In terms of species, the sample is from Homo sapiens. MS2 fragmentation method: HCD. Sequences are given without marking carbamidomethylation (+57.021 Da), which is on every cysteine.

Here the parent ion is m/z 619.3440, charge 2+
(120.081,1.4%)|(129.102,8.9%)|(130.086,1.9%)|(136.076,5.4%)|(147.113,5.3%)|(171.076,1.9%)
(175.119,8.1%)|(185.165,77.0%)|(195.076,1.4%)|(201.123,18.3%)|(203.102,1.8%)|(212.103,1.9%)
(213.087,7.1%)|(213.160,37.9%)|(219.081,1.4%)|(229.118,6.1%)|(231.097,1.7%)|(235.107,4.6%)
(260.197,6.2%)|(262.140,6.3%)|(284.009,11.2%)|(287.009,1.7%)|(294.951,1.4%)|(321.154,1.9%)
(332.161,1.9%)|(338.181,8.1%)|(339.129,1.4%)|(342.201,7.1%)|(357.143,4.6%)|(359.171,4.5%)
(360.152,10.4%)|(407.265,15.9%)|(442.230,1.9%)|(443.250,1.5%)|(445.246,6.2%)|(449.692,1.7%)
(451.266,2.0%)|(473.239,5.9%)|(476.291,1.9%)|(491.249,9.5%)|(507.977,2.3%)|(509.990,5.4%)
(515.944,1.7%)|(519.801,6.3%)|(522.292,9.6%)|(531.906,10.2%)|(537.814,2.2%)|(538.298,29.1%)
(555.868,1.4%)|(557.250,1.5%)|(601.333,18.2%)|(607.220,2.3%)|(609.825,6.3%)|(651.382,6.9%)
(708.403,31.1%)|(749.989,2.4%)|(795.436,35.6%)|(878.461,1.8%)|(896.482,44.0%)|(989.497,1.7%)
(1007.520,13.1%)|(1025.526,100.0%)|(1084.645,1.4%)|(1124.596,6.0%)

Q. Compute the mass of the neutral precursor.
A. 1236.673 Da, where the mass equals 2 times (m/z − 1.00728).

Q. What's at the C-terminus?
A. Arginine, i.e. R.

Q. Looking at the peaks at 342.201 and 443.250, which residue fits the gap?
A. They sit 101.049 apart, and that matches threonine (T) (residue mass 101.048).

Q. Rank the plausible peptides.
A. {"LVETSGISIYR": "99%"}

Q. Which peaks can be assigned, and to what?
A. y1 +R at 175.119 | y2 +Y at 338.181 | y3 +I at 451.266 | y4 +S at 538.298 | y5 +I at 651.382 | y6 +G at 708.403 | y7 +S at 795.436 | y8 +T at 896.482 | y9 +E at 1025.526 | y10 +V at 1124.596 | b2 +LV at 213.160 | b3 +E at 342.201 | b4 +T at 443.250 | y2-NH3 at 321.154 | y9-H2O at 1007.520 | a2 at 185.165 | internal IS at 201.123 | internal ET-CO at 203.102 | internal ET-H2O at 213.087 | internal VE at 229.118 | internal ET at 231.097 | imm Y at 136.076

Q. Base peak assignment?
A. The ion observed at m/z 1025.526 is y9. It represents the last 9 residues (ETSGISIYR), charge 1+.

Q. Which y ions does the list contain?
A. y1, y2, y3, y4, y5, y6, y7, y8, y9 and y10.

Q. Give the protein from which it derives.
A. Phosphatidylcholine transfer protein (PCTP, Q9UKL6), residues 33 to 43.